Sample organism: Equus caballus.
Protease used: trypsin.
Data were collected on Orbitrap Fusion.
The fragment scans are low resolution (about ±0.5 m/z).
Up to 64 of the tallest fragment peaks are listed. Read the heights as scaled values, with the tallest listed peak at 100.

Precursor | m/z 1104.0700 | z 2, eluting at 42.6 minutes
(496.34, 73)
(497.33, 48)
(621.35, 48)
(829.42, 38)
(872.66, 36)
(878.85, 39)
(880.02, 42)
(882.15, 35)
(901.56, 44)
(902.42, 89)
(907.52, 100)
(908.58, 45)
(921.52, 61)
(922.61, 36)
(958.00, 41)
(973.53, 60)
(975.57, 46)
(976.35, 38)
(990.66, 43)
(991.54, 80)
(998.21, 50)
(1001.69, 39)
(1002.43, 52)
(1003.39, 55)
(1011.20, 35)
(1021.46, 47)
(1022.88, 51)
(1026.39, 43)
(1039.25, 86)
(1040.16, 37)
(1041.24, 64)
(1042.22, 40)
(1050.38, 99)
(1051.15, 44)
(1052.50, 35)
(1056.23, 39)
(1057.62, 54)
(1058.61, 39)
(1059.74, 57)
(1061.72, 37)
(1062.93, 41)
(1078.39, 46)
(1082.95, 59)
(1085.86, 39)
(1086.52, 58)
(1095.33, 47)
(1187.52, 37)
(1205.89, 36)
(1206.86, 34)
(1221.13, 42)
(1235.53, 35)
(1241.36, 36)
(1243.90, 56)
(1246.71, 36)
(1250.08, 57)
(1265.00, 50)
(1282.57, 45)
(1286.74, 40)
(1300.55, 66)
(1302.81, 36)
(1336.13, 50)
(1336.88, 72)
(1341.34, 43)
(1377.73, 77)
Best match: VIIELFDNDQVGKDEFLGR
Chance of being right: 90%
Calculated mass: 2206.1270 Da | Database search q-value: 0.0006 | Protein match: Myoferlin (MYOF, A0A9L0RZW6) | Measured neutral mass: 2206.125 Da | Order taken from the database: V1-I2, I3-D7, N8-Q10, G12-D14, E15-R19
Peaks accounted for: {"y(5)": 621.35, "y(8)": 921.52, "y(8)+i": 922.61, "y(17)^2": 998.21, "parent-H2O^2": 1095.33, "b(10)": 1187.52, "b(11)": 1286.74, "y(12)": 1377.73}